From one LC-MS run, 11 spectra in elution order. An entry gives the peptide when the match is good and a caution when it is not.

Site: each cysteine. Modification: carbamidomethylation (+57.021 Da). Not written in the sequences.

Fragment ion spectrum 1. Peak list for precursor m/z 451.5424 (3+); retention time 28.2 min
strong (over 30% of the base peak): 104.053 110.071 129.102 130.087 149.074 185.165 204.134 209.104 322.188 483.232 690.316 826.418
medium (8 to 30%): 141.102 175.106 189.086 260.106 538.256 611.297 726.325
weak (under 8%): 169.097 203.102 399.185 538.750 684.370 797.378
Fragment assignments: 104.05: imm. M; 110.07: imm. H; 260.11: b2+; 399.19: y8++; 483.23: y10++; 538.75: y11-NH3++; 611.30: y6+; 726.33: y7+
Potential peptides:
- MQQPAAN(+0.98)GHGNAR (90%)
Calculated mass: 1351.6051 Da
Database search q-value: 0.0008
Source protein: Carboxylesterase (estC, Q88NS7)
Order not shown by the fragments: M1-Q2, P4-A5, G8-R13

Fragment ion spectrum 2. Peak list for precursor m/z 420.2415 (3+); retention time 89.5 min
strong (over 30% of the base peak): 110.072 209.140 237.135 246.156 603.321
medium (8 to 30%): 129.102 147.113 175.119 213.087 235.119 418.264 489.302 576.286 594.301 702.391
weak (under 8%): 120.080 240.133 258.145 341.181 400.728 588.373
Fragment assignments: 129.10: a2+; 147.11: y1+; 240.13: b3-H2O+; 258.15: b3+; 400.73: y8++; 418.26: y4+; 489.30: y5+; 588.37: y6+
Potential peptides:
- VGTVTPDVATAVK selected as M+1 (90%)
Calculated mass: 1256.6976 Da
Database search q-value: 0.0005
Source protein: Large ribosomal subunit protein uL1 (rplA, Q88QP4)
Order not shown by the fragments: V1-T3, V4-T5, P6-D7, T10-V12

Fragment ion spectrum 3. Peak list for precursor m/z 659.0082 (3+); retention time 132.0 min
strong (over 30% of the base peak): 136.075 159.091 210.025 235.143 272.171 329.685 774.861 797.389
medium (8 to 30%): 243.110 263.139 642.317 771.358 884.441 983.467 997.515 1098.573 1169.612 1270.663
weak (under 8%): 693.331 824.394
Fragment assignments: 136.08: imm. Y; 235.14: a2+; 243.11: internal NQ; 263.14: b2+; 642.32: y6+; 771.36: y7+; 884.44: y8+; 997.52: y9+; 1098.57: y10+; 1169.61: y11+; 1270.66: y12+
Potential peptides:
- VYNQSLTATLIETHGAEK (75%)
- VYNQSLTATLIETHGEAK (10%)
Different peptides fit this precursor.

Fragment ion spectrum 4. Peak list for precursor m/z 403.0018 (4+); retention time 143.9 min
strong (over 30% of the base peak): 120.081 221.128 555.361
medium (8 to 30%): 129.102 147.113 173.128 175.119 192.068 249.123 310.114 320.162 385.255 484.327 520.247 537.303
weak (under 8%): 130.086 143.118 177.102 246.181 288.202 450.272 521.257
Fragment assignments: 175.12: y1+; 288.20: y2+; 484.33: y4+; 555.36: y5+
Potential peptides:
- MIRVGINRIAPVLR selected as M+1 (75%)
- anything else (25%)

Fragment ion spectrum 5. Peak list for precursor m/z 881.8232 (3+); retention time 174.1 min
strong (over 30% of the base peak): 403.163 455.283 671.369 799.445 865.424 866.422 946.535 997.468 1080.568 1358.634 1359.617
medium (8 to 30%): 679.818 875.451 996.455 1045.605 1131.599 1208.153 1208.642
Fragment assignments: 671.37: y6+; 799.45: b15++; 946.54: y8+; 1045.61: y9+; 1080.57: y19++; 1208.15: y22++
Potential peptides:
- VKAALGVDKIDSWDVVFKPENIAK selected as M+1 (60%)
- anything else (40%)

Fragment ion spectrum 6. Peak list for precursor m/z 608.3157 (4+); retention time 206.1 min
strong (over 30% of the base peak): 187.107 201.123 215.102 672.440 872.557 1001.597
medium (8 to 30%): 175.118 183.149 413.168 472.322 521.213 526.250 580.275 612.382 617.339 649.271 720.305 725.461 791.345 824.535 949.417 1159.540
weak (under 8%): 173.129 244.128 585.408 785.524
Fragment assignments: 173.13: internal VT-CO; 175.12: y1+; 187.11: b2+; 201.12: internal VT; 521.21: y4+; 526.25: b5-H2O+; 580.28: y11++; 649.27: y5+; 720.31: y6+; 791.35: y7+; 949.42: y9+; 1159.54: y11+
Potential peptides:
- SVLDELVVTNTVPLSAAAQACDR selected as M+1 (90%)
Calculated mass: 2428.2268 Da
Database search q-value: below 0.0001
Source protein: Ribose-phosphate pyrophosphokinase (prs, Q88PX6)
Order not shown by the fragments: S1-V2, L3-V12, P13-L14, S15-A16, A20-D22

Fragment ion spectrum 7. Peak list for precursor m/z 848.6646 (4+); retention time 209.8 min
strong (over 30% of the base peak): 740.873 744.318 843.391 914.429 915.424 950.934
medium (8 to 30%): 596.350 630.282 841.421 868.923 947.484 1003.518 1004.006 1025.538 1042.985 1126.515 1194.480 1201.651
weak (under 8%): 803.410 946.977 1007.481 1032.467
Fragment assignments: 841.42: b8+; 915.42: y15++; 950.93: y16++; 1025.54: b10+; 1032.47: y17++; 1126.52: y19++
Potential peptides:
- WQEALGGVIALSTYAPTFNDQHQLSACQQR selected as M+2 (60%)
- anything else (40%)

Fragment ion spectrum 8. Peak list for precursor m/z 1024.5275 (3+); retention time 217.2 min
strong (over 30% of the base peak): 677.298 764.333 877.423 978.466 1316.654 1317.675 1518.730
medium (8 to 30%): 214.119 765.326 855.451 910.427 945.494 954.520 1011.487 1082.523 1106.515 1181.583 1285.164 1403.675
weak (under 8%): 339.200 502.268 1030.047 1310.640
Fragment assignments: 214.12: b3+; 339.20: internal PIQ; 677.30: y6+; 764.33: y7+; 855.45: b9+; 877.42: y8+; 954.52: b10+; 978.47: y9+; 1106.52: y10+; 1316.65: y12+; 1403.68: y13+; 1518.73: y14+
Potential peptides:
- AAALSALQEVGAEQVIDSPIQTISGGEMQR selected as M+2 (90%)
Calculated mass: 3068.5448 Da
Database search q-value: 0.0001
Source protein: Zinc import ATP-binding protein ZnuC (znuC, Q88RL1)
Order not shown by the fragments: L4-E9, G11-I16, P19-I20, G25-R30

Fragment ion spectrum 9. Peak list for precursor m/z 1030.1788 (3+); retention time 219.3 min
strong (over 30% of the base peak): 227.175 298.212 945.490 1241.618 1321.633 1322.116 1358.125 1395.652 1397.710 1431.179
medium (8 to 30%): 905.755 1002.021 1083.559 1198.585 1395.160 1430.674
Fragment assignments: 227.18: b2+; 298.21: b3+; 945.49: y18++; 1002.02: y19++; 1083.56: y20++; 1241.62: y23++; 1321.63: y24++; 1395.16: y25++; 1395.65: y25++ isotope; 1397.71: y13+; 1430.67: y26++; 1431.18: y26++ isotope
Potential peptides:
- LLAFCSNDYLGLANHPEVIAAWQAGAER selected as M+2 (85%)
- anything else (15%)
Calculated mass: 3085.5080 Da
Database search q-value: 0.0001
Source protein: 8-amino-7-oxononanoate synthase (bioF, Q88QX1)
Order not shown by the fragments: S6-D8, G11-H15, P16-R28

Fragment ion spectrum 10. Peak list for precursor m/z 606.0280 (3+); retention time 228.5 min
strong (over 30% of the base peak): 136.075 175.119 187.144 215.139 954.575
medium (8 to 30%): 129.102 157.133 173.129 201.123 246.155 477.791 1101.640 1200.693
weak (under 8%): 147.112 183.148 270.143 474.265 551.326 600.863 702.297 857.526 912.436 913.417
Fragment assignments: 173.13: internal VT-CO; 175.12: y1+; 187.14: a2+; 201.12: internal VT; 215.14: b2+; 477.79: y8++; 551.33: y9++; 600.86: y10++; 857.53: y7+; 954.58: y8+; 1101.64: y9+; 1200.69: y10+
Potential peptides:
- TLVTSIVFPLLVDNKR selected as M+1 (90%)
Calculated mass: 1814.0666 Da
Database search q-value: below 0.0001
Source protein: Methyl-accepting chemotaxis transducer (PP_1940, Q88LJ2)
Order not shown by the fragments: T1-L2, V3-I6, L10-K15

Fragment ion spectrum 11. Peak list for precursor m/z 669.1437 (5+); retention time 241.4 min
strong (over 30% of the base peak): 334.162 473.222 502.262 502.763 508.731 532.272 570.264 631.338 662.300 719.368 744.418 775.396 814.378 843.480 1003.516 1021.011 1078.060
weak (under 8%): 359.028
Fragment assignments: 334.16: b6++; 473.22: b8++; 508.73: b9++; 532.27: y4+; 570.26: b5+; 631.34: y5+; 744.42: y6+; 775.40: y21+++; 814.38: b7+; 843.48: y7+; 1021.01: y18++
Potential peptides:
- THYPAPFMAAVLSADMHNTDKVVVLVEEVR selected as M+2 (90%)
Calculated mass: 3338.6792 Da
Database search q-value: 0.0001
Source protein: DNA polymerase III subunit alpha (dnaEA, Q88MG5)
Order not shown by the fragments: T1-A5, A10-L12, S13-V23, E27-R30

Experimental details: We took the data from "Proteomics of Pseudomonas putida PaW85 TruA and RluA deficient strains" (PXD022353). Organism(s): Pseudomonas putida KT2440. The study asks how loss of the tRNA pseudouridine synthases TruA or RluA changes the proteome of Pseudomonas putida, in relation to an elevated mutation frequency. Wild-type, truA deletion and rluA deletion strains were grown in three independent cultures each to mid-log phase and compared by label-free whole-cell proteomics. Conditions of this sample: strain: PaW85 (KT2440 isogenic); material: whole cells; genotype: truA deletion; medium: M9 glucose + casamino acids; time: mid-log phase. Protein cleavage by trypsin. Instrument of acquisition: LTQ Orbitrap XL.